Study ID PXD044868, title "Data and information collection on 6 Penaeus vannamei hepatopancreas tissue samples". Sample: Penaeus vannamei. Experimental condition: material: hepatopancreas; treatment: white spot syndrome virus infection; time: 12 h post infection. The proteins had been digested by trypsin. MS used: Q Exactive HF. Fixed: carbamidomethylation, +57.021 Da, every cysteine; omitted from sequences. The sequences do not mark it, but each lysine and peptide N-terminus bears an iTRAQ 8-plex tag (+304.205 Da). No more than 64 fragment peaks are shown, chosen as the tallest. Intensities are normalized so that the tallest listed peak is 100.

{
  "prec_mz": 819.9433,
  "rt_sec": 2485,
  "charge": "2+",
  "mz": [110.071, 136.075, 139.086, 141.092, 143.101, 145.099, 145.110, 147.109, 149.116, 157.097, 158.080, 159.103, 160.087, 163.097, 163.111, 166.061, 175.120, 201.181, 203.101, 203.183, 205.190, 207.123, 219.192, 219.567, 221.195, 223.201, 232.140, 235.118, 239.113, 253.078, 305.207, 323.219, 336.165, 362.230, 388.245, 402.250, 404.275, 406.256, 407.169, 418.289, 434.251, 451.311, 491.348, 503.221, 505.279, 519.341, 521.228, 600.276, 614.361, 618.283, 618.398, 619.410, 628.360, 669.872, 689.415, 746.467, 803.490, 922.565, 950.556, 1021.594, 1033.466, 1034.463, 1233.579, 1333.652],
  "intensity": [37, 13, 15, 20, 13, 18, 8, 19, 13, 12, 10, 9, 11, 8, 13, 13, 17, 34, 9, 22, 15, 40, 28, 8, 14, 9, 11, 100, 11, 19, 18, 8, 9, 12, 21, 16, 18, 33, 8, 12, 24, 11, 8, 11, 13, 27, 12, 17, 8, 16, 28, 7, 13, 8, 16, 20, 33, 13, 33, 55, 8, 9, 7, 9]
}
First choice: TIVQGFAPHTTY (confident)
Mods: only the fixed ones; Elemental formula: C69[13C]7H115N18[15N]O21; Calculated mass: 1637.8720 Da; Precursor mass error: +0.0 ppm; Backbone bonds with an ion: 8 of 11; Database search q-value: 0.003; Order not shown by the fragments: V3-Q4, T10-Y12
Labelled peaks:
110.07 → H immonium
136.08 → Y immonium
336.17 → y6-H2O++
406.26 → b1
491.35 → a2
503.22 → y4-H2O
519.34 → b2
521.23 → y4
600.28 → y5-H2O
618.28 → y5
628.36 → b9++
669.87 → b10-H2O++
746.47 → b4
803.49 → b5
922.57 → a6
950.56 → b6
1021.59 → b7